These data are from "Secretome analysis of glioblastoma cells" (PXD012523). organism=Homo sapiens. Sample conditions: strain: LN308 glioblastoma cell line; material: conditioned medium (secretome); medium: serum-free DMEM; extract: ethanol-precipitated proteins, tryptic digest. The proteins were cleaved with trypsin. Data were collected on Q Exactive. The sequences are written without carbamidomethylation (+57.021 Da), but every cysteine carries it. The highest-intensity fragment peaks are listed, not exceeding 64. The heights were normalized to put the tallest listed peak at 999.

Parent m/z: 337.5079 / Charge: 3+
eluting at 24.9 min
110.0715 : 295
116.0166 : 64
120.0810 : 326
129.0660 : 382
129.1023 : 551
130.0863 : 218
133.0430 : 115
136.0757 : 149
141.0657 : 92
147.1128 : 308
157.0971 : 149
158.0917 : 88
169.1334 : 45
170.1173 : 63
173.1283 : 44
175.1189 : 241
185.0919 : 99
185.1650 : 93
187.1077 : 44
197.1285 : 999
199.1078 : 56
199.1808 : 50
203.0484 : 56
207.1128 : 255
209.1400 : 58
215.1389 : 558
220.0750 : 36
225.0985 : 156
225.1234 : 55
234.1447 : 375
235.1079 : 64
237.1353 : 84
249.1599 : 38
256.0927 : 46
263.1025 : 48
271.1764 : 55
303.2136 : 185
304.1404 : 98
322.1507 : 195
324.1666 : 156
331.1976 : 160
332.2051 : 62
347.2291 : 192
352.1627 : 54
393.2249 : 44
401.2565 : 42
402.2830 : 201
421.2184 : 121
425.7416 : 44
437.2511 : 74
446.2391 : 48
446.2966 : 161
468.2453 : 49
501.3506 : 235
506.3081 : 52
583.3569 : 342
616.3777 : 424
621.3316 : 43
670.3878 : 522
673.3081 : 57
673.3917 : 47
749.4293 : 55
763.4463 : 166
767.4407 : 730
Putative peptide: CSFDVVKR (firm)
Calculated monoisotopic mass: 1009.5015 Da; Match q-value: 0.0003; Protein's organism: Homo sapiens; Precursor neutral mass: 1009.502 Da; Order not fixed by the main ion series: none
Fragment assignments:
immonium F: 120.0810
a1: 133.0430
y1-NH3: 158.0917
y1: 175.1189
a2: 220.0750
y2: 303.2136
y3: 402.2830
y7 2+: 425.7416
y4: 501.3506
y5: 616.3777
y6: 763.4463